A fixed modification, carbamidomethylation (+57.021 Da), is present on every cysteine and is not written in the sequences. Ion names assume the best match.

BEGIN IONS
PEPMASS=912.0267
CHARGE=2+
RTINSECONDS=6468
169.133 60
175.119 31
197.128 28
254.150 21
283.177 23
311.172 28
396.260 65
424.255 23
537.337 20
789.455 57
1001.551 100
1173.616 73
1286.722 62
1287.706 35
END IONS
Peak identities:
m/z 1001.551: y_9
m/z 1173.616: y_11
m/z 396.260: a_5
m/z 1286.722: y_12
m/z 169.133: int(PV-CO)
m/z 789.455: y_7
m/z 175.119: y_1
m/z 311.172: int(GGPV)
m/z 197.128: int(PV)
m/z 424.255: b_5
m/z 254.150: int(GPV)
m/z 537.337: b_6
Top hit: LGGPVLLTAPDFLPGTVR
Estimated confidence: very likely
Other candidates: -
Modifications: none
Theoretical neutral mass: 1822.0353 Da
Mass error: +2.0 ppm
Matched intensity: 91%
Bonds covered: 6 of 17
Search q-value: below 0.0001

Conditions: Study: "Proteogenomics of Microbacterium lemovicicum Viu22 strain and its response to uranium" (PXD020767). In terms of species, the sample is from Microbacterium sp. LEw-1055. Recorded for this sample: strain: Viu22. Digestion was done with trypsin. Instrument: Q Exactive HF.